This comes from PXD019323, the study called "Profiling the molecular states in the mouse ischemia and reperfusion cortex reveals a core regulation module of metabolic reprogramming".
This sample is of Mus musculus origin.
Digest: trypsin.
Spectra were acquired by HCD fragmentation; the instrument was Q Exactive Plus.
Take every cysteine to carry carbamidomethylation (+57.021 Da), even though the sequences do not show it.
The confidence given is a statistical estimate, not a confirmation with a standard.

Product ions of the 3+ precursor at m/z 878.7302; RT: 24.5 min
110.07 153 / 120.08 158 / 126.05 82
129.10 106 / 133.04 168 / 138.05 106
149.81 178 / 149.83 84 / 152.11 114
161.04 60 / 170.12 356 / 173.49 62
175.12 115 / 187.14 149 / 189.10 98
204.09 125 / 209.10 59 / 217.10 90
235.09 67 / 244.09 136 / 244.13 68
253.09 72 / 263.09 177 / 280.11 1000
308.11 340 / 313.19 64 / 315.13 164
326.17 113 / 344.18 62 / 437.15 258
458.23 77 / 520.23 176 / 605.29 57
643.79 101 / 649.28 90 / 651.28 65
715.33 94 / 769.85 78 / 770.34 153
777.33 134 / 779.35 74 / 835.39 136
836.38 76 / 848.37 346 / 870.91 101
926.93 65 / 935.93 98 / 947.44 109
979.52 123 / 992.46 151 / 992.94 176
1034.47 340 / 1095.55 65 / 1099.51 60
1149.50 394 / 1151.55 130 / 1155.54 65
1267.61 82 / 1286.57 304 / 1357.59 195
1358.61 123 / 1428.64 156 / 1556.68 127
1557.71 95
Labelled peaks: 110.07 (imm. H), 120.08 (imm. F), 133.04 (a1), 175.12 (y1), 209.10 (internal-AH), 244.09 (internal-NE), 253.09 (internal-HD), 280.11 (a2), 308.11 (b2), 313.19 (internal-AIQ), 315.13 (internal-NEA), 326.17 (internal-EK(hib)-H2O), 344.18 (internal-EK(hib)), 437.15 (b3), 458.23 (internal-EK(hib)N), 520.23 (y4), 605.29 (internal-FEK(hib)N), 643.79 (y11++), 649.28 (y5), 651.28 (b4), 769.85 (y14-H2O++), 770.34 (y14-NH3++), 777.33 (y6), 835.39 (y15++), 848.37 (y7), 870.91 (y16++), 926.93 (y17-NH3++), 947.44 (y8), 992.46 (y18++), 1034.47 (y9), 1099.51 (y19++), 1149.50 (y10), 1155.54 (y20-NH3++), 1286.57 (y11), 1357.59 (y12), 1428.64 (y13), 1556.68 (y14)
Possible identities:
- CFEK(hib)NEAIQAAHDSVAQEGQCR (confidence 0.90)
Modified residues: hydroxyisobutyrylation on K4
Molecular formula: C107H168N34O40S2
Calculated mass: 2633.1598 Da
Precursor error: +3.4 ppm